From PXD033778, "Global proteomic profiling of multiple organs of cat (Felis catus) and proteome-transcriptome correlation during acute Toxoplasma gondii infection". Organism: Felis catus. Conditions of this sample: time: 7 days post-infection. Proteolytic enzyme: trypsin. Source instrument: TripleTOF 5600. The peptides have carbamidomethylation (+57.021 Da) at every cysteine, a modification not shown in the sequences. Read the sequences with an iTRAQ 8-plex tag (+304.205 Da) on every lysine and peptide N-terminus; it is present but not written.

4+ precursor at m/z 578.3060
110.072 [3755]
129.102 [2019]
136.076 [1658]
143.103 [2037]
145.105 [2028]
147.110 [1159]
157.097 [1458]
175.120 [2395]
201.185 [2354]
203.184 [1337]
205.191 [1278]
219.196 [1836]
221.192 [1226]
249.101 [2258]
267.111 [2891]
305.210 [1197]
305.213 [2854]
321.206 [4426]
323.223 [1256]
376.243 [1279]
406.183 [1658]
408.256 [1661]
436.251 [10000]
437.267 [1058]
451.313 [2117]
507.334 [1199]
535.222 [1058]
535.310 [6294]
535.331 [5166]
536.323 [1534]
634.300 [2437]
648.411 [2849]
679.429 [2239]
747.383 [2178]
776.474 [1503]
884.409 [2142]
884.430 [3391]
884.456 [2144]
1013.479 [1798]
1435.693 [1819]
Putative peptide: MVLAGVGVEHEHLVECAR
Conf.: 99%
Close rivals: none close
Modifications: only the fixed ones; Calculated monoisotopic mass: 2309.1927 Da; Error: +0.9 ppm; Explained intensity: 57%; Cleavages seen: 12 of 17; Measured neutral mass: 2309.195 Da; Order taken from the database: A4-G5, G7-H10, C16-A17
Identified fragments: 436.25 b1, 535.33 b2, 110.07 imm(H), 884.43 y7, 267.11 internal EH, 305.21 cleaved tag, 648.41 b3, 634.30 y5, 175.12 y1, 249.10 internal EH-H2O, 747.38 y6, 129.10 internal GV-CO, 1435.69 y12, 1013.48 y8, 408.26 a1, 406.18 y3, 776.47 b5, 157.10 internal GV, 507.33 a2, 535.22 y4